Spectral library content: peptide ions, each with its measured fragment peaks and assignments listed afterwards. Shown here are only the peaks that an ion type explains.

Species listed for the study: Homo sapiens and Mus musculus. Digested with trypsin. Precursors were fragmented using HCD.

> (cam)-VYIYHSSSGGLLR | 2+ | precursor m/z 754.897
(110.072, 16) = imm. H
(129.102, 72) = a1
(136.076, 16) = imm. Y
(158.092, 2) = y1-NH3
(175.119, 14) = y1
(225.099, 2) = internal HS
(249.160, 7) = internal YI-CO
(271.176, 3) = y2-NH3
(273.135, 5) = internal YH-CO
(277.154, 3) = internal YI
(292.165, 100) = a2
(301.130, 9) = internal YH
(320.160, 91) = b2
(388.163, 2) = internal YHS
(414.212, 4) = internal IYH
(433.244, 40) = b3
(448.240, 6) = y9-H2O²⁺
(457.246, 20) = y9²⁺
(515.331, 4) = y5
(529.773, 5) = y10-H2O²⁺
(538.778, 11) = y10²⁺
(595.320, 8) = y11²⁺
(596.311, 5) = b4
(602.363, 5) = y6
(676.850, 10) = y12²⁺
(689.394, 18) = y7
(705.373, 3) = a5
(733.369, 4) = b5
(758.417, 3) = y8-H2O
(776.425, 58) = y8
(820.396, 3) = b6
(895.478, 3) = y9-H2O
(896.460, 4) = y9-NH3
(913.484, 58) = y9
(1058.537, 3) = y10-H2O
(1059.533, 4) = y10-H2O M+1
(1076.548, 70) = y10
(1172.611, 2) = y11-NH3
(1189.631, 38) = y11
(1352.695, 11) = y12
Chance of being right: 0.85